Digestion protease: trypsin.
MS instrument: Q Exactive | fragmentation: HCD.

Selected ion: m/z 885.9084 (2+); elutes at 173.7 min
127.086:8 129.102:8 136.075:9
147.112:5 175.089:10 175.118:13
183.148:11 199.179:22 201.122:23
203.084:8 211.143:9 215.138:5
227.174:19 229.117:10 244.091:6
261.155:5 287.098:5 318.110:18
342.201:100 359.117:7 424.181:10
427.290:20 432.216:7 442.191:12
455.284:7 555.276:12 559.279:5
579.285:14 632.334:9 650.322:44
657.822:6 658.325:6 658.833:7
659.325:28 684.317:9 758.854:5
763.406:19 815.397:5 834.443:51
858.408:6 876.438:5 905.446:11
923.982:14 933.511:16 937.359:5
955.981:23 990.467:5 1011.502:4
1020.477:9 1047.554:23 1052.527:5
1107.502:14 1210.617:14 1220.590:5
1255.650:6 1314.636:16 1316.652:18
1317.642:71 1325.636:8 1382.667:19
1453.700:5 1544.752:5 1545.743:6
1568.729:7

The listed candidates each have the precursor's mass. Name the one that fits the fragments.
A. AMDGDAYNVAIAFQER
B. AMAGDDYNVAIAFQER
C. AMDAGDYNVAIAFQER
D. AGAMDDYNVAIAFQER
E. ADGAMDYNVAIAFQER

C, which is AMDAGDYNVAIAFQER.

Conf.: confident
Peak labels: immonium Y = 136.08; a(2)+ = 175.09; y(1)+ = 175.12; b(2)+ = 203.08; int DAG = 244.09; b(3)+ = 318.11; int DAGD = 359.12; y(3)+ = 432.22; y(4)+ = 579.29; y(5)+ = 650.32; y(6)+ = 763.41; y(7)+ = 834.44; y(8)+ = 933.51; b(9)+ = 937.36; y(9)+ = 1047.55; y(10)+ = 1210.62; y(11)+ = 1325.64; y(12)+ = 1382.67; y(13)+ = 1453.70; y(14)+ = 1568.73